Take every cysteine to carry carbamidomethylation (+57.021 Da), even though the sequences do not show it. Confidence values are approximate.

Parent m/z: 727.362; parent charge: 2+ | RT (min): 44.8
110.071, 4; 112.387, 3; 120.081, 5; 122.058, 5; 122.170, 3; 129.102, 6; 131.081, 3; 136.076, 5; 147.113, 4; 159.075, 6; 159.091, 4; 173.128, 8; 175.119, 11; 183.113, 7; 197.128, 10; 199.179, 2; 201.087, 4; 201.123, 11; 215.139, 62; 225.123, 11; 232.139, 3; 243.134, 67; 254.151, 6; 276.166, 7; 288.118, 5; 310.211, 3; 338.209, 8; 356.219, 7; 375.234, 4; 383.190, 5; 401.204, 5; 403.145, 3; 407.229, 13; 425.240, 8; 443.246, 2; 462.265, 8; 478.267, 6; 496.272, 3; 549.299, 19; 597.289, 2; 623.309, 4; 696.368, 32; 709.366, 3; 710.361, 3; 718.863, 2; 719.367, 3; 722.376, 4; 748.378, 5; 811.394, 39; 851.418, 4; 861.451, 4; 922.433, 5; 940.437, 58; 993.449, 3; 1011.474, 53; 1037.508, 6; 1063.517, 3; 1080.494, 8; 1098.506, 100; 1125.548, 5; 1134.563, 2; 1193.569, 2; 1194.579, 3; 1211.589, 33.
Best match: ELLSAEDFSSVTR - near certain
Modified residues: none | Chemical formula: C62H100N16O24 | Explained intensity: 82% | Bonds covered: 11 of 12 | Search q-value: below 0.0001 | Residues whose order the peaks leave open: E1-L2
Ions assigned:
* 175.119 = y1
* 276.166 = y2
* 375.234 = y3
* 462.265 = y4
* 549.299 = y5
* 696.368 = y6
* 811.394 = y7
* 940.437 = y8
* 1011.474 = y9
* 1098.506 = y10
* 1211.589 = y11
* 243.134 = b2
* 356.219 = b3
* 443.246 = b4
* 922.433 = y8-H2O
* 1080.494 = y10-H2O
* 1193.569 = y11-H2O
* 597.289 = y11-H2O^2
* 225.123 = b2-H2O
* 338.209 = b3-H2O
* 425.240 = b4-H2O
* 496.272 = b5-H2O
* 215.139 = a2
* 131.081 = int. SA-CO
* 159.075 = int. SA
* 173.128 = int. LS-CO
* 183.113 = int. LS-H2O
* 201.087 = int. AE
* 201.123 = int. LS
* 288.118 = int. SAE
* 401.204 = int. LSAE
* 403.145 = int. SAED
* 120.081 = immonium F
* 1194.579 = y11-H2O isotope

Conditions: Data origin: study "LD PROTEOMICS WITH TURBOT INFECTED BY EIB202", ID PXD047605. The sample was prepared from Scophthalmus maximus. Sample conditions: material: liver lipid droplets; time: 48 hours post-injection; treatment: PBS injection (control). Digestion enzyme: trypsin. Spectra were acquired by HCD fragmentation; the instrument was Q Exactive HF.